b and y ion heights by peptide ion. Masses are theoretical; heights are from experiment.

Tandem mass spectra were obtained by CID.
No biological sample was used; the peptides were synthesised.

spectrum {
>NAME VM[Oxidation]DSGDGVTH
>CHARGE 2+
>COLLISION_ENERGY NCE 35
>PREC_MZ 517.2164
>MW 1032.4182
mass/charge	height	assignment
156.0768	0.020	y1+
247.1111	0.100	b2+
257.1244	0.060	y2+
356.1928	0.090	y3+
362.1380	0.110	b3+
394.1645	0.010	y8++
413.2143	0.070	y4+
449.1701	0.090	b4+
467.6822	0.410	y9++
506.1915	0.200	b5+
528.2413	0.060	y5+
585.2627	0.180	y6+
621.2184	0.050	b6+
672.2947	0.200	y7+
678.2399	0.010	b7+
777.3083	0.040	b8+
787.3217	1.000	y8+
878.3560	0.020	b9+
934.3571	0.040	y9+
}

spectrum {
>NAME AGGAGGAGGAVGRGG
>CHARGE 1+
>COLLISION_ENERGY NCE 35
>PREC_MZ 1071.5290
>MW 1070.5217
mass/charge	height	assignment
314.1459	0.020	b5+
346.1833	0.020	y4+
371.1674	0.010	b6+
442.2045	0.070	b7+
445.2518	0.020	y5+
499.2259	0.040	b8+
516.2889	0.110	y6+
556.2474	0.020	b9+
573.3104	0.070	y7+
627.2845	0.240	b10+
630.3318	0.140	y8+
701.3689	0.100	y9+
726.3529	0.190	b11+
758.3904	0.120	y10+
815.4119	0.170	y11+
886.4490	0.190	y12+
939.4755	1.000	b13+
943.4704	0.290	y13+
996.4969	0.180	b14+
1000.4919	0.080	y14+
}

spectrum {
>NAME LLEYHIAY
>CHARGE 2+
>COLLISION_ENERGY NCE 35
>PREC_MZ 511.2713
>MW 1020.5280
mass/charge	height	assignment
182.0812	0.200	y1+
227.1754	0.320	b2+
253.1183	0.060	y2+
356.2180	0.060	b3+
366.2024	0.020	y3+
385.2158	0.010	b6++
398.1872	0.020	y6++
420.7343	0.140	b7++
454.7292	0.020	y7++
503.2613	0.050	y4+
656.3402	0.030	b5+
666.3246	0.160	y5+
769.4243	0.100	b6+
795.3672	1.000	y6+
840.4614	0.470	b7+
908.4512	0.060	y7+
}

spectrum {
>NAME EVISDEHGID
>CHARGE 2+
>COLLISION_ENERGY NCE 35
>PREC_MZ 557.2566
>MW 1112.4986
mass/charge	height	assignment
229.1183	0.120	b2+
247.1288	0.030	y2+
304.1503	0.010	y3+
342.2024	0.050	b3+
343.1430	0.030	y6++
386.6590	0.060	y7++
429.2344	0.070	b4+
434.1958	0.210	b8++
441.2092	0.050	y4+
443.2010	0.430	y8++
490.7378	0.660	b9++
492.7353	0.040	y9++
544.2613	0.050	b5+
570.2518	0.090	y5+
685.2787	0.270	y6+
772.3108	1.000	y7+
810.3629	0.030	b7+
867.3843	0.070	b8+
885.3948	0.370	y8+
980.4683	0.050	b9+
}

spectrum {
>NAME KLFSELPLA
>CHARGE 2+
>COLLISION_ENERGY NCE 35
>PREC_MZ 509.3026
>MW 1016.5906
mass/charge	height	assignment
203.1390	0.030	y2+
242.1863	0.020	b2+
300.1918	0.700	y3+
389.2547	0.080	b3+
408.2367	1.000	b7++
413.2758	0.250	y4+
464.7787	0.710	b8++
476.2867	0.040	b4+
542.3184	0.010	y5+
605.3293	0.220	b5+
629.3505	0.070	y6+
718.4134	1.000	b6+
776.4189	0.040	y7+
815.4662	0.070	b7+
928.5502	0.190	b8+
}